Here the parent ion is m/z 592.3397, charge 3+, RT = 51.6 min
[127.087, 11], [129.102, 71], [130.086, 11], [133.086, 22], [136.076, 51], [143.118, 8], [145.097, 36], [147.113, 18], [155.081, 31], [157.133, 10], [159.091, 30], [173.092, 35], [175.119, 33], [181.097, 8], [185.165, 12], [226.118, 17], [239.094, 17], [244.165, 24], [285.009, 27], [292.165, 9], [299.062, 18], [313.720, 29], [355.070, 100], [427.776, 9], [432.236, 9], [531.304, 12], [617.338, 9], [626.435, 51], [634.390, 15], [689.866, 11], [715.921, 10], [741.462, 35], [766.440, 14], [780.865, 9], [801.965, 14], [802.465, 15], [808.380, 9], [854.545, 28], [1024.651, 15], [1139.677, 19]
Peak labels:
129.102 y1-18
136.076 immonium Y
626.435 y5
145.097 a2
741.462 y6
173.092 b2
155.081 b2-18
313.720 y5(2+)
854.545 y7
244.165 y2
1139.677 y10
147.113 y1
226.118 b3-18
802.465 y14(2+) iso1
634.390 y11(2+)
1024.651 y9
801.965 y14(2+)
130.086 y1-17
715.921 y12(2+)
808.380 b8
292.165 int. YK
427.776 y7(2+)
First choice: ATATYKDGILDIRIPK [confident]
Precursor error: -0.9 ppm
Explained intensity: 61%
Residues whose order the peaks leave open: A1-T2, A3-T4, I12-I14

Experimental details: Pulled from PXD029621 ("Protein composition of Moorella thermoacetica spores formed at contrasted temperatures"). organism=Moorella thermoacetica ATCC 39073. Recorded for this sample: strain: ATCC 39073; material: spores; treatment: sporulation at 55 °C; medium: meat liver agar; extract: total spore protein extract. Proteins were cut into peptides with trypsin. Fragment spectra were generated by HCD and measured on Exactive Plus.